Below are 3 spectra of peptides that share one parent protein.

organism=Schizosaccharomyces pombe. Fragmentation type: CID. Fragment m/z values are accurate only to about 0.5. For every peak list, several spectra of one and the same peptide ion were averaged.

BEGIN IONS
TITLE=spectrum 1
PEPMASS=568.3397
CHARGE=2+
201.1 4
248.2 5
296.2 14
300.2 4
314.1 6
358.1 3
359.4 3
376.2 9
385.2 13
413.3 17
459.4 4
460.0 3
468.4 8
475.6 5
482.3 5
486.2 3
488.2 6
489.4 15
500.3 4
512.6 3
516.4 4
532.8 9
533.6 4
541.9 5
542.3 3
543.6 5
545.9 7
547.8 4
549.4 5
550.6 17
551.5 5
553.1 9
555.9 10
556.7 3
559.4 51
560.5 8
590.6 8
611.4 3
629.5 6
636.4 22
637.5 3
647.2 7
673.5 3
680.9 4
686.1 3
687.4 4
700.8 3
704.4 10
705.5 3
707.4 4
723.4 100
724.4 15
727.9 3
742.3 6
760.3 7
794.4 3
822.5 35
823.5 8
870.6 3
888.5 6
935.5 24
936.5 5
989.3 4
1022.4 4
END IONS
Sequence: LSLVSFIQTK
Conf.: 99%
Fragment matches: {"723.4": "y6", "559.4": "p-18^2", "822.5": "y7", "935.5": "y8", "636.4": "y5", "413.3": "b4", "724.4": "y6 isotope", "489.4": "y4", "296.2": "b3-18", "385.2": "a4", "376.2": "y3", "823.5": "y7 isotope", "888.5": "b8", "482.3": "b5-18", "936.5": "y8 isotope", "248.2": "y2", "500.3": "b5", "201.1": "b2", "637.5": "y5 isotope", "870.6": "b8-18"}

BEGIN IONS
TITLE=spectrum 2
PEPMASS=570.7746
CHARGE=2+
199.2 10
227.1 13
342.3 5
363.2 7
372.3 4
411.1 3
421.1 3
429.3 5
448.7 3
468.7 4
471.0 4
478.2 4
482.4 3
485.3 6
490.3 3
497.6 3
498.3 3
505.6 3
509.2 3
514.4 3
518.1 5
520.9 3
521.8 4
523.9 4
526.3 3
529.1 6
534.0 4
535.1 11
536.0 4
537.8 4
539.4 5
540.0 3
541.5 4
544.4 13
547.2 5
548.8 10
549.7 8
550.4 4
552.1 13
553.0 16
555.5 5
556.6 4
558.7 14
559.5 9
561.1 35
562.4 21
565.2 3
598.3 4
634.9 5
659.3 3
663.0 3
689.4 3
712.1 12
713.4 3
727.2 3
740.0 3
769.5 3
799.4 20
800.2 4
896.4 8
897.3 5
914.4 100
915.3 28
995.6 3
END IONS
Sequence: LLDSFSDSEK
Conf.: 99%
Fragment matches: {"914.4": "y8", "915.3": "y8 isotope", "799.4": "y7", "227.1": "b2", "199.2": "a2", "896.4": "y8-18", "363.2": "y3", "342.3": "b3", "429.3": "b4", "547.2": "y5-18", "478.2": "y4", "565.2": "y5"}

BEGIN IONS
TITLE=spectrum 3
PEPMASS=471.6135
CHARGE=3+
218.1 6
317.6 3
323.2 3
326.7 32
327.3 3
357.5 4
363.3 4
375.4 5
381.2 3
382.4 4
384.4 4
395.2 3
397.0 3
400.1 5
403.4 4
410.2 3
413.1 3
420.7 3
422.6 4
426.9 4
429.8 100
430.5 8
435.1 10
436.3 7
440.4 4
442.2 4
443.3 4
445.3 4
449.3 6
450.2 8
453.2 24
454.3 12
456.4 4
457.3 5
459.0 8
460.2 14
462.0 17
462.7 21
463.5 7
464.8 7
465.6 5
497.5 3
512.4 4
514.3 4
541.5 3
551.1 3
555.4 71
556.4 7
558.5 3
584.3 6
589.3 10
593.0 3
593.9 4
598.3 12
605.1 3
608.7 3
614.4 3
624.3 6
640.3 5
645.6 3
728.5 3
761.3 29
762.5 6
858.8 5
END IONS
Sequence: SRPTLPPGILYAK
Conf.: 99%
Fragment matches: {"429.8": "y8^2", "555.4": "b5", "326.7": "b6^2", "761.3": "y7", "460.2": "b9^2", "598.3": "b11^2", "589.3": "y5-18 or b11-18^2", "556.4": "b5 isotope", "218.1": "y2", "442.2": "b4"}

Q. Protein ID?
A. Small ribosomal subunit protein L51-b (mug178, O43006).

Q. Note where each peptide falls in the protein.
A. SRPTLPPGILYAK (124-136), LLDSFSDSEK (139-148), LSLVSFIQTK (151-160).

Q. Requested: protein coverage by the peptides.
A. 15% of the protein: 33 of 225 residues.